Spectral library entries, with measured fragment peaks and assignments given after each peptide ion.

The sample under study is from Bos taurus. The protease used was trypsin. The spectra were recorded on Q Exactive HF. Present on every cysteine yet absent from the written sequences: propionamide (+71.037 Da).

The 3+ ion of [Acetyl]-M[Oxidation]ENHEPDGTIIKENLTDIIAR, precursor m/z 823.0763
175.119 21 y(1)+
190.054 23 b(1)+
242.187 15 int. IK
246.154 11 y(2)+
303.572 10
359.241 11 y(3)+
472.329 35 y(4)+
526.190 12 b(9)-H2O++
542.203 9 a(4)+
544.315 9
570.198 14 b(4)+
586.834 44 y(10)++
635.238 22 b(5)-CH4SO+
643.376 26 y(11)++
688.402 59 y(6)+
699.238 43 b(5)+
776.859 10 b(13)++
778.949 18 y(14)++
796.072 12
796.402 23
801.478 23 y(7)+
801.738 49 p-CH4SO+++
812.051 10
817.397 24 p-NH3+++
884.996 36 y(16)++
911.321 11 b(7)+
915.522 46 y(8)+
940.986 13 y(17)-NH3++
949.507 12 y(17)++
1019.031 9
1044.565 100 y(9)+
1051.377 31 b(9)-H2O+
1069.389 25 b(9)+
1164.456 15 b(10)-H2O+
1172.669 59 y(10)+
1182.457 31 b(10)+
1201.600 9
1231.547 10
1285.728 15 y(11)+
1295.543 32 b(11)+
Probability: 0.99

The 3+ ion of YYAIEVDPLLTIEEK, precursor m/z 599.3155
129.102 15 y(1)-H2O+
130.086 11 y(1)-NH3+
136.075 78 imm. Y
147.113 22 y(1)+
157.134 24 int. AI-CO
183.148 30 int. PL-CO
185.128 20 int. AI
186.123 10
187.144 20 int. LT-CO
211.143 25 int. PL
215.103 13 int. VD
215.140 21 int. LT
243.133 35 int. IE
258.145 19 y(2)-H2O+
276.155 24 y(2)+
299.138 68 a(2)+
303.574 11
310.212 12
314.170 19 int. AIE
324.228 11 int. PLL
326.132 11
326.173 11 int. DPL
327.132 41 b(2)+
387.188 31 y(3)-H2O+
398.171 53 b(3)+
405.197 22 y(3)+
471.779 27 y(8)++
483.261 13 a(4)+
511.254 22 b(4)+
518.281 23 y(4)+
619.330 84 y(5)+
640.295 19 b(5)+
659.409 22
732.411 100 y(6)+
787.460 13
845.500 13 y(7)+
854.386 19 b(7)+
900.547 11
924.535 12 y(8)-H2O+
942.552 41 y(8)+
Probability: 0.99